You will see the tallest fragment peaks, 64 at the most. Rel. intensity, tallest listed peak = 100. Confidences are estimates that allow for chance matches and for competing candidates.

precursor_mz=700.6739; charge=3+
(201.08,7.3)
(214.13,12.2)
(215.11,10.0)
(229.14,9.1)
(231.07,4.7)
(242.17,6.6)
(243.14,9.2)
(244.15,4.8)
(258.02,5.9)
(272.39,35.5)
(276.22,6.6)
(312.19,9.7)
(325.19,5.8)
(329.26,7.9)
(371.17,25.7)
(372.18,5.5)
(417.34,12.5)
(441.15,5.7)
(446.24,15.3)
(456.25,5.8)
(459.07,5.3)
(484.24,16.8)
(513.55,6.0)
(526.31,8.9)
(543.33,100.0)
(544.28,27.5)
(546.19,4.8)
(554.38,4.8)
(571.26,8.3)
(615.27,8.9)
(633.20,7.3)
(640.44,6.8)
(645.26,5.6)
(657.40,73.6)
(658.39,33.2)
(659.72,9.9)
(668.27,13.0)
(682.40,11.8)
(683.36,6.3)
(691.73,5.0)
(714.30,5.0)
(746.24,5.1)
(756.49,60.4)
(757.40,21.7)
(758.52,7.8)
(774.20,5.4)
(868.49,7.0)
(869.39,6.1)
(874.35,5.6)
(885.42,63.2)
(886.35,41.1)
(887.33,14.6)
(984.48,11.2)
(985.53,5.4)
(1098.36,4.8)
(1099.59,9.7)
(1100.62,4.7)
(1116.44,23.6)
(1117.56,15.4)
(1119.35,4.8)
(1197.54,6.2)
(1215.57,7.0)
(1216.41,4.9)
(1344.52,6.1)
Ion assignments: 243.14 -> b2 | 272.39 -> y5++ | 276.22 -> y2 | 329.26 -> y6++ | 371.17 -> b3 | 446.24 -> y4 | 456.25 -> a4 | 484.24 -> b4 | 526.31 -> y5-NH3 | 543.33 -> y5 | 544.28 -> y5 13C | 571.26 -> b5 | 657.40 -> y6 | 658.39 -> y6 13C | 682.40 -> b6-H2O | 756.49 -> y7 | 885.42 -> y8 | 984.48 -> y9 | 985.53 -> y9 13C | 1099.59 -> y10 | 1100.62 -> y10 13C | 1116.44 -> b10 | 1117.56 -> b10 13C | 1215.57 -> b11 | 1216.41 -> b11 13C | 1344.52 -> b12
Match: LEQLSEGEDDVEVNPGLTR
Match probability: 99%
Mods: none
Molecular formula: C87H142N24O36
Theoretical neutral mass: 2099.0019 Da
Error: -0.9 ppm
Share of listed intensity explained: 65%
Backbone bonds with an ion: 12 of 18
Neutral mass: 2099.000 Da
Order taken from the database: L1-E2, E6-D9, G16-L17, T18-R19

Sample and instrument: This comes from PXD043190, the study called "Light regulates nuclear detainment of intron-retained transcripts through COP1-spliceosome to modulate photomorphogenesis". Sample organism: Arabidopsis thaliana. Sample conditions: genotype: DCS6 overexpression (YFP tag); treatment: immunoprecipitation bait DCS6 (YFP tag). The sample was digested using trypsin. MS/MS on Orbitrap Fusion, fragmentation by HCD. Fragment masses are of low resolution, good to about 0.5 m/z.